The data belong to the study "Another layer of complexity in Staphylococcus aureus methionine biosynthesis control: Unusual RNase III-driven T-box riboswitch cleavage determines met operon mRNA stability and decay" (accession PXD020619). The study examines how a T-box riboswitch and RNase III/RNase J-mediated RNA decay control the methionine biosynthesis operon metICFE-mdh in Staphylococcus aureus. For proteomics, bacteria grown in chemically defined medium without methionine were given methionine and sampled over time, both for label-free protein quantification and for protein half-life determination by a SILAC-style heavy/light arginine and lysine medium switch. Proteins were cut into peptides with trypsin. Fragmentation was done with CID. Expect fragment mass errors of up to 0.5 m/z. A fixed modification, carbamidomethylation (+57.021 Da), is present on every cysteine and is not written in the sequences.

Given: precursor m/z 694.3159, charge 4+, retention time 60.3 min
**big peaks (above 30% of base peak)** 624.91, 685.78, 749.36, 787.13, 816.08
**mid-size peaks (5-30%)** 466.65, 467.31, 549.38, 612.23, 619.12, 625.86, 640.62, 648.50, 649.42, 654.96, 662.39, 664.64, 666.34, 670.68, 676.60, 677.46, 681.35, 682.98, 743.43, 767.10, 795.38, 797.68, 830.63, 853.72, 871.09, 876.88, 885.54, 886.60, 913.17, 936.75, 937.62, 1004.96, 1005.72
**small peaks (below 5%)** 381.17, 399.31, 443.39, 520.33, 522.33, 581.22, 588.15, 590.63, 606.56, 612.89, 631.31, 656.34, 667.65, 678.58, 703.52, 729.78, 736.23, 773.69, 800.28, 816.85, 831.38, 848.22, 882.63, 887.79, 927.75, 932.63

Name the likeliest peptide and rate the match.
1. ESLSIHVHPDNSYAYEHENGQYGK - almost certain

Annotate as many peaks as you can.
666.34 y6, 795.38 y7, 729.78 y12²⁺, 830.63 y14²⁺, 936.75 y16²⁺, 624.91 y16³⁺, 1004.96 y17²⁺, 670.68 y17³⁺, 749.36 y19³⁺, 787.13 y20³⁺, 816.08 y21³⁺, 853.72 y22³⁺, 885.54 b8-H2O, 767.10 b14-H2O²⁺, 913.17 b16-H2O²⁺, 886.60 b8-H2O iso1

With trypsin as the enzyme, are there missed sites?
No missed sites.